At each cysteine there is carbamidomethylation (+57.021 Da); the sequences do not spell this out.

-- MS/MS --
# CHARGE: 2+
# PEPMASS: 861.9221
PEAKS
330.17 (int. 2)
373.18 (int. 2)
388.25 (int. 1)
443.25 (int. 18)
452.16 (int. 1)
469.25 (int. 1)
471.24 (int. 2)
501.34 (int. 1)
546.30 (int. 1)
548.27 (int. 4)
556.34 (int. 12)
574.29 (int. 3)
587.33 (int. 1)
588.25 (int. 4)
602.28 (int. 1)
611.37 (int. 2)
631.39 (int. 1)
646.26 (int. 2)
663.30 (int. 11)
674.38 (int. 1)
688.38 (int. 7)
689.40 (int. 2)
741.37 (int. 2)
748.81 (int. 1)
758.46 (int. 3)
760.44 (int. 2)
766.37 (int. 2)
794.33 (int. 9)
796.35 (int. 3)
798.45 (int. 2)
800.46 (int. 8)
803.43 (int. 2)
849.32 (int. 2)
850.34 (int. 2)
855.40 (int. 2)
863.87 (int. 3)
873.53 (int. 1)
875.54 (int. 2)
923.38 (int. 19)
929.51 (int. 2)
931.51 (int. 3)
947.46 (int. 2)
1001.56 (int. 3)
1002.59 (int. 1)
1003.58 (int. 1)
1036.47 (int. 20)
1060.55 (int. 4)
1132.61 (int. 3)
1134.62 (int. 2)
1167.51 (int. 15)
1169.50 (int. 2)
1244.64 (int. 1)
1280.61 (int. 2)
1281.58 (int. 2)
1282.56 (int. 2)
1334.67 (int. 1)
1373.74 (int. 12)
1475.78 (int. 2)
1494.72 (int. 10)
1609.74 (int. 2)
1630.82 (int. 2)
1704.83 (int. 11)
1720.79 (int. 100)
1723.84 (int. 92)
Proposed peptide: IDK[+86.0368]LMIEMDGTENK
How sure: 90%
Formula: C72H123N17O27S2 | Calculated monoisotopic mass: 1721.8216 Da | Share of listed intensity explained: 31% | Backbone bonds with an ion: 9 of 13 | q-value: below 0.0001
Marked peaks: 373.18 [y3-17] | 443.25 [b3] | 548.27 [y5] | 556.34 [b4] | 663.30 [y6] | 794.33 [y7] | 800.46 [b6] | 923.38 [y8] | 929.51 [b7] | 1036.47 [y9] | 1060.55 [b8] | 1167.51 [y10] | 1494.72 [y12] | 1609.74 [y13]

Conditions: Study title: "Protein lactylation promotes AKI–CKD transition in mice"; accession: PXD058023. The sample was sourced from Mus musculus. The sample: material: kidney. Digestion of the proteins employed trypsin. The measurements were made on timsTOF Pro. Processing: isotope clusters collapsed and converted to charge 1; other peaks left as measured.